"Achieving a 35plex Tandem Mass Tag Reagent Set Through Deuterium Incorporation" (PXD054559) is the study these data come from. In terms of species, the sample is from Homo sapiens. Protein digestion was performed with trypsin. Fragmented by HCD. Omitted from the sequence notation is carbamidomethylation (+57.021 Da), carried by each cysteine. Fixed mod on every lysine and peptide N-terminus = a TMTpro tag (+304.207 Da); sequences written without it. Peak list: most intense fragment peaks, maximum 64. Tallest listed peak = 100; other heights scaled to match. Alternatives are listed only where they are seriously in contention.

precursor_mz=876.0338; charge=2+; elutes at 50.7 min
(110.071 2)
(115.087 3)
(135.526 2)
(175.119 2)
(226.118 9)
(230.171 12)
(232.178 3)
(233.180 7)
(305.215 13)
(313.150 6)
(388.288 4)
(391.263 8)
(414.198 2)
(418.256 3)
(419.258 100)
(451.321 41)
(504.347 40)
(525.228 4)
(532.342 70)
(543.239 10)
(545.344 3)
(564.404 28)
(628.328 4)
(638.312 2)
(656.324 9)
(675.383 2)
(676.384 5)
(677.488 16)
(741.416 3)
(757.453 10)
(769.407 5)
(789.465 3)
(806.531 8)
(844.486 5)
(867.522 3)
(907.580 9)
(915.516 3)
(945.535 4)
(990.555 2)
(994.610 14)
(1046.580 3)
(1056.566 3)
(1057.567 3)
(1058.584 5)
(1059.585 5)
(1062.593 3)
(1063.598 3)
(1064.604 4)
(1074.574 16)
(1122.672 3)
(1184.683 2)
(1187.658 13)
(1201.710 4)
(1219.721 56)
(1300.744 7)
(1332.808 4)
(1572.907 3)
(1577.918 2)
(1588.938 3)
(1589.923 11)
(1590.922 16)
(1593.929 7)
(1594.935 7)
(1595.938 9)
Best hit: NIPQSTEILK (99%)
Modified residues: only the fixed ones
Chemical formula: C66[13C]14H137N15[15N]4O23
Cleavages seen: 9 of 9
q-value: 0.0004
Protein match: Proteasome assembly chaperone 1 (PSMG1, O95456)
Protein positions: 265-274
Organism: Homo sapiens
Order not fixed by the main ion series: none
Peak assignments: 419.258 is b1, 532.342 is b2, 1219.721 is y8, 451.321 is y1, 504.347 is a2, 564.404 is y2, 1074.574 is b7, 677.488 is y3, 994.610 is y6, 305.215 is whole tag, 1187.658 is b8, 543.239 is internal PQSTE, 757.453 is b4, 656.324 is internal PQSTEI, 226.118 is internal PQ, 907.580 is y5, 806.531 is y4, 391.263 is a1, 1300.744 is b9, 313.150 is internal PQS, 844.486 is b5, 1332.808 is y9, 1201.710 is y8-H2O, 945.535 is b6, 1122.672 is y7, 1046.580 is a7, 1057.567 is b7-H2O M+1, 1056.566 is b7-H2O, 867.522 is prec-NH3++, 414.198 is internal PQST